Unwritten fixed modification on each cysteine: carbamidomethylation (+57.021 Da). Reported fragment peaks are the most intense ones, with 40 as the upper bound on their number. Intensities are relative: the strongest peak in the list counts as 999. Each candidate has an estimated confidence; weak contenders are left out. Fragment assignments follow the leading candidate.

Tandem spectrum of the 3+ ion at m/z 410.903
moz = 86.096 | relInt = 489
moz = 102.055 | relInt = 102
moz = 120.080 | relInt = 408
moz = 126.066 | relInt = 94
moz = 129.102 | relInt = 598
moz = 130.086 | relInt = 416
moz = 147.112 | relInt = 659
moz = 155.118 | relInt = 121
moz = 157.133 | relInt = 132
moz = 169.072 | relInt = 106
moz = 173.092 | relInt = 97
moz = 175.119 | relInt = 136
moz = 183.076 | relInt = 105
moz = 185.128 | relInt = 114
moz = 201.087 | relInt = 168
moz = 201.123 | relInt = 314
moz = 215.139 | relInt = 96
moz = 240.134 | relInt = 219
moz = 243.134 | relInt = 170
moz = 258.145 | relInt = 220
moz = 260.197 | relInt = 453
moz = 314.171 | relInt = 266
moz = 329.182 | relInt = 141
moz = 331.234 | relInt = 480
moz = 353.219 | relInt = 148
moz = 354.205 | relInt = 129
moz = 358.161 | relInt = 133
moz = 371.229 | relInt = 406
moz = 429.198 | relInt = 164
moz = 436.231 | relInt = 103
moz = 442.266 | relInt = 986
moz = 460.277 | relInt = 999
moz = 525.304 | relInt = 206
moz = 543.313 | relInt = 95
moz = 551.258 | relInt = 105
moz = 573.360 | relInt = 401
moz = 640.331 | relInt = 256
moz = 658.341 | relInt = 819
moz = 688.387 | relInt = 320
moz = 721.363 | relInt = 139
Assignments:
- y1 +K, 147.112
- y2 +L, 260.197
- y3 +A, 331.234
- y4 +E, 460.277
- y5 +I, 573.360
- y6 +D, 688.387
- b2 +KE, 258.145
- b3 +L, 371.229
- b4 +A, 442.266
- b5 +T, 543.313
- b6 +D, 658.341
- y1-H2O, 129.102
- y1-NH3, 130.086
- b2-H2O, 240.134
- b3-H2O, 353.219
- b3-NH3, 354.205
- b5-H2O, 525.304
- b6-H2O, 640.331
- internal-LA-CO, 157.133
- internal-AT, 173.092
- internal-EA-H2O, 183.076
- internal-LA, 185.128
- internal-EA, 201.087
- internal-EL-CO, 215.139
- internal-EL, 243.134
- internal-ELA, 314.171
- internal-DIE, 358.161
- internal-DIEA, 429.198
- imm L/I, 86.096
- imm E, 102.055
Best hit: KELATDIEALK
Match confidence: very high
Runners-up: none close
Protein match: Cyanobacterial aminoacyl-tRNA synthetase CAAD domain-containing protein (KIW84_030197, A0A9D4XMP0) | Species: Pisum sativum

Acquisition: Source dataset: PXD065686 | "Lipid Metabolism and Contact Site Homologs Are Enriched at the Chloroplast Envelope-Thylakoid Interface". Taxonomy: Lathyrus oleraceus. Digest: trypsin. Mass spectrometer: Orbitrap Eclipse.